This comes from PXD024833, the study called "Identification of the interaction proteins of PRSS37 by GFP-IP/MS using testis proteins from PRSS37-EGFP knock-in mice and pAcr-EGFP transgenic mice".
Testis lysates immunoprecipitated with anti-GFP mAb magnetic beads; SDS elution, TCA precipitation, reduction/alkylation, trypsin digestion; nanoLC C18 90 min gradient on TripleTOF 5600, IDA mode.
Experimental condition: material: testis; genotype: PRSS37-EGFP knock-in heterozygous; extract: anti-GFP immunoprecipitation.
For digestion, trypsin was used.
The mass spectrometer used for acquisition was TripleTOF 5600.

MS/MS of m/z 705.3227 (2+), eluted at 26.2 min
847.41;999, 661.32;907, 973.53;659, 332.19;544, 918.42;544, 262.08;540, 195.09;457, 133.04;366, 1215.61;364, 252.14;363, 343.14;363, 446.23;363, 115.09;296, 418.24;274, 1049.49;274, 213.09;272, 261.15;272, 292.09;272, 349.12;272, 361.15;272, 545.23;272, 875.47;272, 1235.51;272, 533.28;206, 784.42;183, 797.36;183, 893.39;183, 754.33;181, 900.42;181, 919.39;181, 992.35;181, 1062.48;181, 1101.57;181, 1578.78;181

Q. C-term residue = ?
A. Lysine, i.e. K.

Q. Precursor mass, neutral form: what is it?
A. 1408.631 Da, from (m/z − 1.00728) × 2.

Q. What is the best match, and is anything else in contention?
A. VTC[Carbamidomethyl]MAWSQNNAK
Probability: 0.99

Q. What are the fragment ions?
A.
133.04 Imm-C(cam)
332.19 y3
343.14 b3-H2O
361.15 b3
446.23 y4
661.32 y6
847.41 y7
900.42 y8-H2O
918.42 y8
1049.49 y9

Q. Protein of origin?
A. Intraflagellar transport protein 172 homolog (Ift172, Q6VH22), residues 19 to 30.

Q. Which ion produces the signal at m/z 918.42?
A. m/z 918.42: y8, the last 8 residues (AWSQNNAK), charge 1+.

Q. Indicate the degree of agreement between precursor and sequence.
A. theoretical_mz=705.3187; error=+5.7 ppm.

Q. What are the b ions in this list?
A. b3.